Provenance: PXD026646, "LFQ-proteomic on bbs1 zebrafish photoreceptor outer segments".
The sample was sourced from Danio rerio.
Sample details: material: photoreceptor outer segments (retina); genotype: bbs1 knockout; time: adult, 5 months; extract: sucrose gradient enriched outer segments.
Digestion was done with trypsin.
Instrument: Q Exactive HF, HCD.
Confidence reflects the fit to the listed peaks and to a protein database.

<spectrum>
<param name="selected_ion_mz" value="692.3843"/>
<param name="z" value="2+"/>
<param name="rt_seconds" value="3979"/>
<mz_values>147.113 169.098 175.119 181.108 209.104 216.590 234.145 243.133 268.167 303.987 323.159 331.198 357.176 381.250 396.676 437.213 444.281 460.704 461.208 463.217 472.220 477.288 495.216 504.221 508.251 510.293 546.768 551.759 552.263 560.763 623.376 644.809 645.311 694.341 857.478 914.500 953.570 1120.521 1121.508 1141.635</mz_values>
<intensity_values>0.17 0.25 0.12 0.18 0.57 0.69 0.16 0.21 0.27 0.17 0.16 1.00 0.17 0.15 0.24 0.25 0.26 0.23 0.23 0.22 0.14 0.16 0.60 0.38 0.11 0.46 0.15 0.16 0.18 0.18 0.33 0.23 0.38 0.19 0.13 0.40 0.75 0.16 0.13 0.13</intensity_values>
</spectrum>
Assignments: y1 (175.12) | b2 (243.13) | b3 (357.18) | y7 (857.48) | y8 (914.50) | y10 (1141.64)
Leading candidate: LENLGNEVVQLR (probable)
Modified residues: none
Calculated monoisotopic mass: 1382.7518 Da
Mass error: +1.6 ppm
Explained intensity: 11%
Bonds covered: 5 of 11
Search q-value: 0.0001
Source protein: Polymerase delta-interacting protein 2 (poldip2, Q6TGW1)
Position in protein: 277-288
Precursor neutral mass: 1382.754 Da
Another precursor seems to contribute: HAIDAHM[+15.9949]QSIPAVLEIPSK, 3+, precursor 691.70. Ions: y1 (147.11) | b2 (209.10) | y2 (234.15) | y3 (331.20) | b4 (437.21) | y4 (444.28) | b5 (508.25) | b6 (645.31) | y9 (953.57) | b10 (1120.52)